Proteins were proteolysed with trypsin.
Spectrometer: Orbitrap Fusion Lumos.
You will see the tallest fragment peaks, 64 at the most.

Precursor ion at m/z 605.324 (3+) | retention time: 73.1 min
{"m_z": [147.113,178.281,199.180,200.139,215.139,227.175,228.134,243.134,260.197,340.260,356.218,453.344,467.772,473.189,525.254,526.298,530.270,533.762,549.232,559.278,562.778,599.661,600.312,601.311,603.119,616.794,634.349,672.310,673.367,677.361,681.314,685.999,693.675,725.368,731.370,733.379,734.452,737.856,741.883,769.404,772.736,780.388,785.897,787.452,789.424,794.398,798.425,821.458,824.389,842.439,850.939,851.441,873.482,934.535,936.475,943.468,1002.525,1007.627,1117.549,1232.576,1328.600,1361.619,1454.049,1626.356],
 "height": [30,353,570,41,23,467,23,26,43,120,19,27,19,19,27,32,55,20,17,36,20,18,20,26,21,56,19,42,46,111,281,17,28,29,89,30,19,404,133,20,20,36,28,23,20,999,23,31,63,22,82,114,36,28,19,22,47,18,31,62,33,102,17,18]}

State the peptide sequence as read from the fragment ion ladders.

Neutral mass 1812.950 Da (precursor m/z 605.324, 3+).

y-ion series, C-terminus onward, starting at 19.018 (water plus a proton):
y1 147.113: +128.095 = K
y2 260.197: +113.084 = L/I
y4 526.298: +266.101 = a mass that would fit E + H
y5 673.367: +147.069 = F
y7 873.482: +200.115 = a mass that would fit L/I + S, or T + V
y8 1002.525: +129.043 = E
y9 1117.549: +115.024 = D
y10 1232.576: +115.027 = D
y11 1361.619: +129.043 = E
MH+ minus the last y ion: 452.34 = a gap, left open

Start at 1.007 (a proton) and follow the b series from the N-terminus:
b2 227.175: +226.168 = a gap consistent with L/I + L/I
b3 340.260: +113.085 = L/I
b4 453.344: +113.084 = L/I

Result: [gap 226.168]LLEDDE[gap 200.115]F[gap 266.101]LK, incomplete where a mass is shown. L = Leu or Ile.

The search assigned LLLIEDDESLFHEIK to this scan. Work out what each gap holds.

The gap of 226.168 is LL, calculated 226.168.
The gap of 200.115 is SL, calculated 200.116.
The gap of 266.101 is HE, calculated 266.102.
Total: 1812.951 Da calculated, 1812.950 Da from the precursor.

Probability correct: 99%
Identified fragments: 147.113 [y1] | 199.180 [a2] | 215.139 [internal IE-CO] | 227.175 [b2] | 243.134 [internal IE] | 260.197 [y2] | 340.260 [b3] | 356.218 [internal LIE] | 453.344 [b4] | 473.189 [internal IEDD] | 526.298 [y4] | 559.278 [y9^2] | 616.794 [y10^2] | 672.310 [y11-H2O^2] | 673.367 [y5] | 681.314 [y11^2] | 737.856 [y12^2] | 794.398 [y13^2] | 850.939 [y14^2] | 851.441 [y14^2 13C] | 873.482 [y7] | 1002.525 [y8] | 1117.549 [y9] | 1232.576 [y10] | 1361.619 [y11]